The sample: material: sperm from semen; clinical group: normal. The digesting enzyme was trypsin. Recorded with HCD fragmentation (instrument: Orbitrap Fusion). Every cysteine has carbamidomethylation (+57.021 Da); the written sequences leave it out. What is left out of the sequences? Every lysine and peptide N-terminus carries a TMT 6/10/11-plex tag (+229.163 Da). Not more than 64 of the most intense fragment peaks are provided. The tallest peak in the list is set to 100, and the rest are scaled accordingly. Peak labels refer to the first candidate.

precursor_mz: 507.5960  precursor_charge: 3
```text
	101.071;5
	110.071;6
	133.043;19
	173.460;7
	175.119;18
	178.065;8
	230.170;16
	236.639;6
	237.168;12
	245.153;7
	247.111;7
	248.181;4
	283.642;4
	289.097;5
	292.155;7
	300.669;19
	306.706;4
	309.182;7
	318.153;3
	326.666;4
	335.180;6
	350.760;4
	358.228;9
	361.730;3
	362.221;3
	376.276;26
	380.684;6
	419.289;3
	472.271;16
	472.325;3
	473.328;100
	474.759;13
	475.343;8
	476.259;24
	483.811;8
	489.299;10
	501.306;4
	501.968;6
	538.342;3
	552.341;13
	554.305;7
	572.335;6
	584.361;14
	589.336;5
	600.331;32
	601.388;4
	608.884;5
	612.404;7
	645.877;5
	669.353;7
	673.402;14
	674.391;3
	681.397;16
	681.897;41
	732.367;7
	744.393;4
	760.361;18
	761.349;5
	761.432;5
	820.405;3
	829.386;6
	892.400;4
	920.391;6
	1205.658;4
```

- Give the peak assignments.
  376.276 y1 +K
473.328 y2 +P
237.168 y2 2+
601.388 y3 +Q
358.228 b1 +Q
472.271 b2 +N
600.331 b3 +Q
760.361 b4 +C
920.391 b5 +C
584.361 y3-NH3
744.393 y4-NH3
572.335 a3
732.367 a4
892.400 a5
101.071 immonium Q
133.043 immonium C(cam)
230.170 intact tag

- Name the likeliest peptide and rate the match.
  QNQCCQPK
Match confidence: confident